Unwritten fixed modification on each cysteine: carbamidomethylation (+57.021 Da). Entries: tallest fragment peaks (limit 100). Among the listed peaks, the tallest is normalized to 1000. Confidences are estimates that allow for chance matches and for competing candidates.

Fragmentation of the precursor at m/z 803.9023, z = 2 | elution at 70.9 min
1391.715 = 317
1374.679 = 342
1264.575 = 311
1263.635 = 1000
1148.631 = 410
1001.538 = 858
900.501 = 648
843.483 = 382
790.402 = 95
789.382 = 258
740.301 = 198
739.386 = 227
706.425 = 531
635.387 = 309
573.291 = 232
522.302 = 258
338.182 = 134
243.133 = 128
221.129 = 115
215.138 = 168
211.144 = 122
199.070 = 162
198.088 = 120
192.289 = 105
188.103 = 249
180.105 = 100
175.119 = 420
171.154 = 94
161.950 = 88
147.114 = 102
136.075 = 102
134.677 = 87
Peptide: NTQDFTGHALALYR [99%]
Modifications: none; Chemical formula: C71H107N21O22; Theoretical neutral mass: 1605.7900 Da; Error: +0.1 ppm; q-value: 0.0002; Protein match: Rab GDP dissociation inhibitor (g.27128, A0A1B6GUM8); Observed mass: 1605.790 Da
Labelled peaks:
- 175.119: y1
- 338.182: y2
- 522.302: y4
- 635.387: y5
- 706.425: y6
- 843.483: y7
- 900.501: y8
- 1148.631: y10
- 1263.635: y11
- 1391.715: y12
- 1374.679: y12-NH3
- 198.088: b2-H2O
- 199.070: b2-NH3
- 188.103: a2
- 136.075: Y immonium

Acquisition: Sample details: organism: Cuerna striata; material: spermatostyles (pooled from several males); extract: SDS-PAGE gel slice, in-gel tryptic digest; fraction: gel slice 3. Protease used: trypsin. Note that the instrument was Orbitrap Fusion Lumos.